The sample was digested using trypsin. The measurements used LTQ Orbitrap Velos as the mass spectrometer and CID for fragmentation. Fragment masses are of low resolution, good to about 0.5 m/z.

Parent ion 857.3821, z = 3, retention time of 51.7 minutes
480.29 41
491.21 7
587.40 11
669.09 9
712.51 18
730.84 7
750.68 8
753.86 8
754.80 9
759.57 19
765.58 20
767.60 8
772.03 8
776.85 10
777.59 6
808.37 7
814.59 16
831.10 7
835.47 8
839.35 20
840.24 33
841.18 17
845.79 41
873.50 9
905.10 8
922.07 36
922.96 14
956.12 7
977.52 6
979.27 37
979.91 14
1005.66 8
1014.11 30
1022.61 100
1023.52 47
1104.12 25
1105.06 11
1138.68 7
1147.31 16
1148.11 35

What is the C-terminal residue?
Lysine, K.

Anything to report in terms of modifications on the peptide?
No modifications to list.

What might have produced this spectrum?
1. EFSYSNYQQSYTLPEDADREK (secure, 99%)

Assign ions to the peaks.
480.29 [y8 2+]; 587.40 [y10 2+]; 669.09 [y11 2+]; 712.51 [y12 2+]; 765.58 [y19 3+]; 767.60 [y13-H2O 2+]; 776.85 [y13 2+]; 814.59 [y20 3+]; 840.24 [y14 2+]; 845.79 [b14-H2O 2+]; 922.07 [y15 2+]; 979.27 [y16 2+]; 1022.61 [y17 2+]; 1104.12 [y18 2+]; 1138.68 [y19-H2O 2+]; 1147.31 [b9 or y19 2+]